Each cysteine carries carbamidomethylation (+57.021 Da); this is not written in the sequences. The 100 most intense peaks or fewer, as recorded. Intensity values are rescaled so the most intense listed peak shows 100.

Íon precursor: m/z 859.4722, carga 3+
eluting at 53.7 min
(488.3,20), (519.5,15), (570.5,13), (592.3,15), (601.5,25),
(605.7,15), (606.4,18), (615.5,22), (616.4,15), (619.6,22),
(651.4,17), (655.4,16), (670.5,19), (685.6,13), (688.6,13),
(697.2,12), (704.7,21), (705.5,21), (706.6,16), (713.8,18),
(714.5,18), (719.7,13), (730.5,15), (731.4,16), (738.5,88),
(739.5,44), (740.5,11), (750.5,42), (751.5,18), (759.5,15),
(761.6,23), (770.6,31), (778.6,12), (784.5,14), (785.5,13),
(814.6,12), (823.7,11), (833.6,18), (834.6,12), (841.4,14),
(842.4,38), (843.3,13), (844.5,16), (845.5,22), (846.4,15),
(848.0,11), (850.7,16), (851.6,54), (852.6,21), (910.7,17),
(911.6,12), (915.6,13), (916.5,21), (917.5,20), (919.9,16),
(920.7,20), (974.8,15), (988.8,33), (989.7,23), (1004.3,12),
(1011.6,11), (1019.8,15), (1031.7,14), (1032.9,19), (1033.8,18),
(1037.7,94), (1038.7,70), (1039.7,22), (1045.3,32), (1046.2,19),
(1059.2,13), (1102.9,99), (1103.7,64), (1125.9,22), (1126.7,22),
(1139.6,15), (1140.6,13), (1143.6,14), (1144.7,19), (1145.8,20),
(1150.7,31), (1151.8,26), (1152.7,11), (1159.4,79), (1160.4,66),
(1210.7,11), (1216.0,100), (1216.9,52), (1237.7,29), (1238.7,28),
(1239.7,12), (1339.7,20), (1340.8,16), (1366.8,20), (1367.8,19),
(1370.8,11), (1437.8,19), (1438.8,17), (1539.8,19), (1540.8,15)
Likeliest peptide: AVRPGGIVCTQAESLWLHLDIIK (confidence 0.99)
PTMs: only the fixed ones
Chemical formula: C116H190N32O32S
Cleavages seen: 16 of 22
Source protein: spermidine synthase (CHLRE_12g558450v5, A8JGX0)
Organism: Chlamydomonas reinhardtii
Stretches of unproven order: A1-R3, P4-I7, C9-T10
Assigned peaks:
* 488.3 = y4
* 601.5 = y5
* 738.5 = y6
* 851.6 = y7
* 1037.7 = y8
* 519.5 = y8(2+)
* 1150.7 = y9
* 1237.7 = y10
* 1366.8 = y11
* 1437.8 = y12
* 719.7 = y12(2+)
* 1125.9 = y20(2+)
* 651.4 = b7
* 750.5 = b8
* 1011.6 = b10
* 1139.6 = b11
* 570.5 = b11(2+)
* 1210.7 = b12
* 1339.7 = b13
* 670.5 = b13(2+)
* 713.8 = b14(2+)
* 1539.8 = b15
* 770.6 = b15(2+)
* 988.8 = b18(2+)
* 1045.3 = b19(2+)
* 1102.9 = b20(2+)
* 1159.4 = b21(2+)
* 1216.0 = b22(2+)
* 833.6 = y7-H2O
* 739.5 = y6 13C
* 751.5 = b8 13C
* 834.6 = y7-H2O 13C
* 852.6 = y7 13C
* 1038.7 = y8 13C
* 1140.6 = b11 13C
* 1151.8 = y9 13C
* 1340.8 = b13 13C
* 1367.8 = y11 13C
* 1438.8 = y12 13C
* 1540.8 = b15 13C

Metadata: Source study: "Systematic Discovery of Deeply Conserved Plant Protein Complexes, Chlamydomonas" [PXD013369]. Sample: Chlamydomonas reinhardtii. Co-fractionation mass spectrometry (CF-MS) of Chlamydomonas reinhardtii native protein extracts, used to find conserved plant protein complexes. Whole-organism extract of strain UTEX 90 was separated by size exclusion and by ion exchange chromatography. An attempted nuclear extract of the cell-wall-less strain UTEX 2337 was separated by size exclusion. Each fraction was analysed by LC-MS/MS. Experimental condition: run type: fraction series; material: whole cells; fraction: 50. The protein sample was treated with trypsin for digestion. Fragmentation was done with CID. Low-resolution MS/MS; allow 0.5 m/z on fragment masses.